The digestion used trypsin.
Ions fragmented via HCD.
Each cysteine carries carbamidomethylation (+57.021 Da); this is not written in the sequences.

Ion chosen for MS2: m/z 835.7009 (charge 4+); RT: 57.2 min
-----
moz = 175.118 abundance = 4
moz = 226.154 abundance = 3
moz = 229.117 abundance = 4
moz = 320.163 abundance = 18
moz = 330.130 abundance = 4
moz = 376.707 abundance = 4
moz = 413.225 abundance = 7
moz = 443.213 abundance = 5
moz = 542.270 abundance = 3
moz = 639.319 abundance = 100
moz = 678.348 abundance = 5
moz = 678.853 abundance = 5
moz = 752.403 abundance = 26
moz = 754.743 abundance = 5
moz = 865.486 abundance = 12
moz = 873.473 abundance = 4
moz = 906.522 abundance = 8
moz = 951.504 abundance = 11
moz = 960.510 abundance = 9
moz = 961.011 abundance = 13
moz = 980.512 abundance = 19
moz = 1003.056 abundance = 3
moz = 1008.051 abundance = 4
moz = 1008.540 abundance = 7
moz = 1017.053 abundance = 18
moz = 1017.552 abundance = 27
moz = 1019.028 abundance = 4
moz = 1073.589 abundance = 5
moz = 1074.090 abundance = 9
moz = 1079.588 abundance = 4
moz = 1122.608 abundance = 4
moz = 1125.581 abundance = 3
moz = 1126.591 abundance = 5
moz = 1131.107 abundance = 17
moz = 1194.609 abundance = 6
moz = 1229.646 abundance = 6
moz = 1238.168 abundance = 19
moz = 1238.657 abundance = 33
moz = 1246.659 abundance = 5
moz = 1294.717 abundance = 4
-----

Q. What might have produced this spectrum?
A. KPHIVISMPQDFRPVSSIIDVDILPETHR, probability 0.99

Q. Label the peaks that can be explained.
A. y1 at 175.12, y3 at 413.23, y4 at 542.27, y5 at 639.32, y5 2+ at 320.16, y6 at 752.40, y6 2+ at 376.71, y7 at 865.49, y8 at 980.51, y9 at 1079.59, y10 at 1194.61, b2 at 226.15, b8 at 906.52, b11 at 1246.66, b15 2+ at 873.47, b17 2+ at 960.51, b18 2+ at 1017.05, b19 2+ at 1073.59, b20 2+ at 1131.11, b22 2+ at 1238.17, b11-NH3 at 1229.65, b17-H2O 2+ at 951.50, b18-H2O 2+ at 1008.05, b18-NH3 2+ at 1008.54, ID internal at 229.12, DVD internal at 330.13, IDVD internal at 443.21, b17 2+ iso1 at 961.01, b18 2+ iso1 at 1017.55, b19 2+ iso1 at 1074.09